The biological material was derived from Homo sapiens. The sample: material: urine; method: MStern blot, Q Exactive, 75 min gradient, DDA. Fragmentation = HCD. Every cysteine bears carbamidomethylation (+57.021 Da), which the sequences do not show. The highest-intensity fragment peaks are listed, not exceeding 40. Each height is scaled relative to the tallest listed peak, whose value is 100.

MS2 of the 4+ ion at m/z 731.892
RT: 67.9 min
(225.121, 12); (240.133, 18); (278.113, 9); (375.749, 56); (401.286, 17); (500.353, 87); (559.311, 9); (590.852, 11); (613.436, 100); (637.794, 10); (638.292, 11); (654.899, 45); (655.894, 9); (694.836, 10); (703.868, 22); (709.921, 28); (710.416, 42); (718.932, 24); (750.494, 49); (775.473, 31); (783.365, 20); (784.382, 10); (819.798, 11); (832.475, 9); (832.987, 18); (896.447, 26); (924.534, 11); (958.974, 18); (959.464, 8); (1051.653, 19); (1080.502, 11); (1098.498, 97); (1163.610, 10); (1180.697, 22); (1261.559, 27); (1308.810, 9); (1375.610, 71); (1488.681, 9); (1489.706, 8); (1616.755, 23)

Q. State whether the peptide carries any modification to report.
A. Yes (cyclisation to pyroglutamate on the N-terminus).

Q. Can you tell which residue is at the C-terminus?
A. L/I = leucine or isoleucine.

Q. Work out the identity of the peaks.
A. y3 at 401.286, y4 at 500.353, y5 at 613.436, y6 at 750.494, y6^2 at 375.749, y9 at 1051.653, y10 at 1180.697, y10^2 at 590.852, y11 at 1308.810, y11^2 at 654.899, y12^2 at 718.932, y13^2 at 775.473, y14^2 at 832.475, b2 at 225.121, b7 at 783.365, b8 at 896.447, b10 at 1098.498, b11 at 1261.559, b12 at 1375.610, b13 at 1488.681, b14 at 1616.755, y12-18^2 at 709.921, y12-17^2 at 710.416, b10-18 at 1080.502, internal YN at 278.113

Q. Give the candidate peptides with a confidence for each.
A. (pyro)-QLEDGRTLSDYNIQKESTLHLVLRL
Assignment confidence: 0.99

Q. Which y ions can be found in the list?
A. y3, y4, y5, y6, y9, y10, y11, y12, y13 and y14.